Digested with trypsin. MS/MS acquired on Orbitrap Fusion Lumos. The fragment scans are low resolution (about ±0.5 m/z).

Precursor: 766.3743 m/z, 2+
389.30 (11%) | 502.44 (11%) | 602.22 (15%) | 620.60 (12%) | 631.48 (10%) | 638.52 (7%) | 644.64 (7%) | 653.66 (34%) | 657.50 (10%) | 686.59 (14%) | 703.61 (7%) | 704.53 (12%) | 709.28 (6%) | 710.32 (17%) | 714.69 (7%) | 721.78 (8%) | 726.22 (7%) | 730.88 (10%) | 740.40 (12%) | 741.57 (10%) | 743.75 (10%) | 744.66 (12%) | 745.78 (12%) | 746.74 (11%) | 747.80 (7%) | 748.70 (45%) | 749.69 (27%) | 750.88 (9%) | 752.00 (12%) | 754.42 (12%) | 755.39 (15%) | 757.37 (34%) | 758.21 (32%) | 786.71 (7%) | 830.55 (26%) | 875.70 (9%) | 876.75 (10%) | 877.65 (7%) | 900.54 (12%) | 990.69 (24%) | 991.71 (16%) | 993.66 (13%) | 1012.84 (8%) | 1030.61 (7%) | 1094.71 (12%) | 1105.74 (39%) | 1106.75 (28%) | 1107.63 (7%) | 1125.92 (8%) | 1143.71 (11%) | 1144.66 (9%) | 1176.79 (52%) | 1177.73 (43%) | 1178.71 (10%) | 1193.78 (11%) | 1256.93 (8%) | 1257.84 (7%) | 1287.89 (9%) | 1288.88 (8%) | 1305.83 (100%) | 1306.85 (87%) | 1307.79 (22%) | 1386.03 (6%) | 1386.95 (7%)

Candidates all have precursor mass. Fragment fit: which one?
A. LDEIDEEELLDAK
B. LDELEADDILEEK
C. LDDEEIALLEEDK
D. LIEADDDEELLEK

Choose D, LIEADDDEELLEK. Ion types: b and y; matched: 2 for A, 6 for B, 6 for C and 15 for D.

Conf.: confident
Annotated peaks:
ion	m/z
y3	389.30
y4	502.44
y5	631.48
y11-H2O²⁺	644.64
y11²⁺	653.66
b6	657.50
y12²⁺	710.32
b7-H2O	754.42
precursor-H2O²⁺	757.37
y7	875.70
y8	990.69
y8 M+1	991.71
b9	1030.61
y9	1105.74
y9 M+1	1106.75
b10	1143.71
b10 M+1	1144.66
y10	1176.79
y10 M+1	1177.73
b11	1256.93
b11 M+1	1257.84
y11	1305.83
y11 M+1	1306.85
b12	1386.03